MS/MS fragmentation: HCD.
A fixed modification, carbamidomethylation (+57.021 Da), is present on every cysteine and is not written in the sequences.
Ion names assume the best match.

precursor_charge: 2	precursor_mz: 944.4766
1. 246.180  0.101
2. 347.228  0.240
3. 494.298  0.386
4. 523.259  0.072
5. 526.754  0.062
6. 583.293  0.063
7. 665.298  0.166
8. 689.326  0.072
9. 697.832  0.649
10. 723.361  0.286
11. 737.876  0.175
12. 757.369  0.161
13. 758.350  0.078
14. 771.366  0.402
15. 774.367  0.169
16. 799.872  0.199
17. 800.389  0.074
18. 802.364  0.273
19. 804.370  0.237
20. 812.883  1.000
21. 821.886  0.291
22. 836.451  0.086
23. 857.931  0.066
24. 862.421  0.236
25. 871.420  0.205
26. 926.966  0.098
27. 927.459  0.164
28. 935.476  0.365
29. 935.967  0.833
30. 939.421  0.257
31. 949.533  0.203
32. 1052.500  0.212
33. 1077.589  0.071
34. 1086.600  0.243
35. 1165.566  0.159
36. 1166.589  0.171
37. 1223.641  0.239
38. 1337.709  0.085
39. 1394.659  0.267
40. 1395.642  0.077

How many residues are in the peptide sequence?
It contains 16 residues.

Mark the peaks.
  246.180 y2 +VK
  347.228 y3 +T
  494.298 y4 +F
  723.361 y6 +ND
  836.451 y7 +I
  949.533 y8 +L
  1086.600 y9 +H
  1223.641 y10 +H
  1337.709 y11 +N
  737.876 y12^2 +H
  665.298 b6
  802.364 b7 +H
  939.421 b8 +H
  1052.500 b9 +L
  526.754 b9^2
  1165.566 b10 +I
  583.293 b10^2
  1394.659 b12 +ND
  697.832 b12^2
  771.366 b13^2 +F
  821.886 b14^2 +T
  871.420 b15^2 +V
  689.326 b12-NH3^2
  812.883 b14-H2O^2
  862.421 b15-H2O^2
  774.367 a7
  935.476 precursor-H2O^2
  935.967 precursor-NH3^2

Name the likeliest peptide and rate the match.
GLNEHNHHLINDFTVK
Confidence: 99%

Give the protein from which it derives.
C-terminal-binding protein 1 (CTBP1, Q13363), residues 238 to 253.

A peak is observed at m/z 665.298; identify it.
The ion observed at m/z 665.298 is b6. It represents the first 6 residues (GLNEHN), charge 1+.

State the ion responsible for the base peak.
The peak at m/z 812.883 belongs to b14-H2O^2, i.e. the first 14 residues (GLNEHNHHLINDFT), charge 2+ after loss of water.

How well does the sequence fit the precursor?
From the calculated m/z, 944.4766, an error of -0.1 ppm follows.